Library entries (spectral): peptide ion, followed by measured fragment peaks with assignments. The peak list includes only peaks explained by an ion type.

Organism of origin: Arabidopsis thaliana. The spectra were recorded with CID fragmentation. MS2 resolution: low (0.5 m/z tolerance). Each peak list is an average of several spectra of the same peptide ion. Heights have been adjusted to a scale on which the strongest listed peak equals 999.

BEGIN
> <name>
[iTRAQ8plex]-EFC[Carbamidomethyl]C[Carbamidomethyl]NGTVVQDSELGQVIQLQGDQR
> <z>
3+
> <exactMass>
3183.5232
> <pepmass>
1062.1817
ProductMz, int, annotation
303.26, 58, y2+
434.36, 48, b1+
475.24, 357, y4+
476.31, 48, y4+ 13C
585.23, 50, y5-H2O+
586.37, 64, y5-NH3+
603.24, 351, y5+
604.36, 44, y5+ 13C
716.41, 403, y6+
717.43, 81, y6+ 13C
827.47, 118, y7-NH3+
844.49, 594, y7+
845.46, 117, y7+ 13C
907.71, 91, y16++
916.11, 101, b13++
939.48, 40, y8-H2O+
956.92, 72, y17++
957.60, 323, y8+
958.73, 92, y8+ 13C
972.64, 117, b14++
1105.59, 84, b17-H2O++
1114.54, 999, b17++
1162.02, 71, b18-H2O++
1171.12, 540, b18++
1173.56, 66, b7+
1184.75, 41, y10+
1235.03, 183, b19++
1241.65, 147, y11+
1242.74, 51, y11+ 13C
1272.64, 315, b8+
1273.62, 91, b8+ 13C
1291.63, 961, b20++
1355.94, 776, b21++
1371.81, 227, b9+
1372.75, 122, b9+ 13C
1384.45, 339, b22++
1442.07, 100, b23++
1499.82, 94, b10+
1500.70, 37, b10+ 13C
1506.08, 132, b24++
1944.03, 85, b14+
1945.07, 61, b14+ 13C
END
Chance of being right: 99%

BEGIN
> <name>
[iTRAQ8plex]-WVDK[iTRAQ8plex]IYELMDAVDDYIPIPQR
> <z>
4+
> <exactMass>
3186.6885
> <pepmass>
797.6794
ProductMz, int, annotation
305.81, 83, y5++
400.21, 317, y3+
401.21, 30, y3+ 13C
610.42, 999, y5+
611.55, 154, y5+ 13C
723.66, 53, y6+
951.54, 29, b10++
987.21, 33, b11++
1036.52, 88, b12++
1094.42, 58, b13++
1151.78, 219, b14++
1233.07, 451, b15++
1289.94, 970, b16++
END
Chance of being right: 99%